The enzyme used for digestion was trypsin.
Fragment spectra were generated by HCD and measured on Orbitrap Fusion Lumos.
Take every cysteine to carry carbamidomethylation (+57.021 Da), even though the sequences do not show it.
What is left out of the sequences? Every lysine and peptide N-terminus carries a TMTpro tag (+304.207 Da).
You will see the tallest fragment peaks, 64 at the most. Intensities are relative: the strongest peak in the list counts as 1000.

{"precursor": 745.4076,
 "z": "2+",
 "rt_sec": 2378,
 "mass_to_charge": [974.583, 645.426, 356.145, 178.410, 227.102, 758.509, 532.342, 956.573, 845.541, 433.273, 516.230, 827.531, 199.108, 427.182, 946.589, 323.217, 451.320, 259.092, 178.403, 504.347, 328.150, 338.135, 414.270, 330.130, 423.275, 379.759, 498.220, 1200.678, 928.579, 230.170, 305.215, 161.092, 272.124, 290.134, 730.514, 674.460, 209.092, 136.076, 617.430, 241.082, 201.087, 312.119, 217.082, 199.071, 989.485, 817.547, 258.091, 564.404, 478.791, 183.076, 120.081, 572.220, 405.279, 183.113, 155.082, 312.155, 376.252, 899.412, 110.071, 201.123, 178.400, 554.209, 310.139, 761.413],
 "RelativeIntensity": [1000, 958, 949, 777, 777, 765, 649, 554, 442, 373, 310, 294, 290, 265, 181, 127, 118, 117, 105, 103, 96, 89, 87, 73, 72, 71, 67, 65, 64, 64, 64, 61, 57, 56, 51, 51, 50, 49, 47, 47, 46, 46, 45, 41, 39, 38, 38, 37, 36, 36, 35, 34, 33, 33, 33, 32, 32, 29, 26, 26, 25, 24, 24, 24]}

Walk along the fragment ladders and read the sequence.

For the precursor at m/z 745.4076 in charge state 2+, the neutral mass is 1488.801 Da.

y ladder from the C-terminus, baseline water + proton = 19.018:
y2 161.092: +142.074 = maybe A + A
y3 290.134: +129.042 = E
y5 516.230: +226.096 = a gap consistent with E + P
Remainder from the last y ion to MH+: 973.58 = an unread stretch

b ions read from the N-terminal end; the starting point is a proton (1.007):
b1 433.273: +432.266 = Q with the terminal +304.21
b2 532.342: +99.069 = V
b3 645.426: +113.084 = L/I
b4 758.509: +113.083 = L/I
b5 845.541: +87.032 = S
b6 974.583: +129.042 = E
b8 1200.678: +226.095 = a gap consistent with E + P
The whole peptide (MH+ - H2O) lies 271.12 above the last b ion, matching a gap consistent with D + R

Combined: QVLLSE{226.095}E{142.074}. These steps give only the mass of each gap. L stands for leucine or isoleucine, which have the same mass.

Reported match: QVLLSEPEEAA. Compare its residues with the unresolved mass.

Gap 226.095 -> PE (226.095)
Gap 142.074 -> AA (142.074)
Calculated mass 1488.800 Da; observed 1488.801 Da.

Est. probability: 0.99
Annotated peaks: {"161.092": "y2 +AA", "290.134": "y3 +E", "516.230": "y5 +PE", "433.273": "b1 +Q", "532.342": "b2 +V", "645.426": "b3 +L", "758.509": "b4 +L", "845.541": "b5 +S", "974.583": "b6 +E", "1200.678": "b8 +PE", "272.124": "y3-H2O", "498.220": "y5-H2O", "827.531": "b5-H2O", "956.573": "b6-H2O", "405.279": "a1", "504.347": "a2", "617.430": "a3", "730.514": "a4", "817.547": "a5", "946.589": "a6", "183.076": "internal EA-H2O", "183.113": "internal LS-H2O", "199.071": "internal SE-H2O", "199.108": "internal EP-CO", "201.087": "internal EA", "201.123": "internal LS", "209.092": "internal EP-H2O", "217.082": "internal SE", "227.102": "internal EP", "241.082": "internal EE-H2O", "259.092": "internal EE", "312.119": "internal EEA-H2O", "330.130": "internal EEA", "338.135": "internal EPE-H2O", "356.145": "internal EPE", "427.182": "internal PEEA", "305.215": "whole tag"}